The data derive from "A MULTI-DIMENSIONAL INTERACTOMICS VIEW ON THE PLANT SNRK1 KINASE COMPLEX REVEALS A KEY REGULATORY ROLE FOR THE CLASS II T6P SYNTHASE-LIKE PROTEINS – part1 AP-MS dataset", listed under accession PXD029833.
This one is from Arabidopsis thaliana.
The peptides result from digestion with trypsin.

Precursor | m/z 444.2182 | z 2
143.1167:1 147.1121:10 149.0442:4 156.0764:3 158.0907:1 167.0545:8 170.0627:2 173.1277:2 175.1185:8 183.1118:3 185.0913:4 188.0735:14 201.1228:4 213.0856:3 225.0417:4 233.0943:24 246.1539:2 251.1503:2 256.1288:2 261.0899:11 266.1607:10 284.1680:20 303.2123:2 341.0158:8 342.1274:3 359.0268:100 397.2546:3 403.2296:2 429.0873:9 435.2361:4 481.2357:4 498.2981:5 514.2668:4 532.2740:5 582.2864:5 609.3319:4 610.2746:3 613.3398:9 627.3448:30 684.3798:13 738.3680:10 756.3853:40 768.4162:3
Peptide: MEETLHK
Conf.: almost certain, 99%
Other contenders: -
Formula: C37H62N10O13S
Share of listed intensity explained: 42%
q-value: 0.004
Protein's organism: Arabidopsis thaliana
Precursor neutral mass: 886.422 Da
Peak identities: y1 (147.11), a2 (233.09), b2 (261.09), y2-H2O (266.16), y2 (284.17), y3 (397.25), internal ETLH (481.24), y4 (498.30), y5-H2O (609.33), y5 (627.34), y6-H2O (738.37), y6 (756.39)